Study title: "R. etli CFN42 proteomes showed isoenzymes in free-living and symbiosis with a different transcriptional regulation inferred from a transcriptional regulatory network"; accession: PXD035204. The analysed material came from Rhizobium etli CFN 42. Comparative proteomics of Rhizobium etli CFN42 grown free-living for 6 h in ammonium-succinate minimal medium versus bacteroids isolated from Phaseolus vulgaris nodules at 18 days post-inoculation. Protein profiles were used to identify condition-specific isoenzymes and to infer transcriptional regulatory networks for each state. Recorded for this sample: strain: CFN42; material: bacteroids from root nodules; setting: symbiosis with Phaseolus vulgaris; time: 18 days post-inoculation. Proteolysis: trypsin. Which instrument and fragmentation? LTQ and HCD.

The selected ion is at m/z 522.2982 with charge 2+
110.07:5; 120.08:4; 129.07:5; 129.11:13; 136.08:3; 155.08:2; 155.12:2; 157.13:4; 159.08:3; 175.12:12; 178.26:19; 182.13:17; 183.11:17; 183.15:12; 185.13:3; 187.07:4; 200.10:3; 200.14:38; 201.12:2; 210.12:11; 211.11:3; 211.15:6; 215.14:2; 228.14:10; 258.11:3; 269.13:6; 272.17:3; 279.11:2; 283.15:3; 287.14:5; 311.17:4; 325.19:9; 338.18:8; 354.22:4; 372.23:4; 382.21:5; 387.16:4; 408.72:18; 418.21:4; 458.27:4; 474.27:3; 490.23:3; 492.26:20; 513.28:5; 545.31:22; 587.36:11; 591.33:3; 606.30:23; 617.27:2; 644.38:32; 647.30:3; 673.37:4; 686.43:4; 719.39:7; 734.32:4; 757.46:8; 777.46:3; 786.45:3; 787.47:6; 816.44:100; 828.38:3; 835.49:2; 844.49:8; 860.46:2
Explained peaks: 175.12 y_1 +R, 272.17 y_2 +P, 458.27 y_4 +SV, 545.31 y_5 +S, 644.38 y_6 +V, 757.46 y_7 +I, 844.49 y_8 +S, 129.07 b_2 +AG, 200.10 b_3 +A, 287.14 b_4 +S, 354.22 y_3-NH3, 269.13 b_4-H2O, 382.21 b_5-H2O
Peptide call: AGASIVSSVPR, high
Calculated mass: 1042.5771 Da
Precursor mass error: +4.5 ppm
Explained intensity: 20%
Bonds covered: 8 of 10
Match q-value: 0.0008
Protein: Probable ABC transporter, permease protein (RHE_CH03253, Q2K569)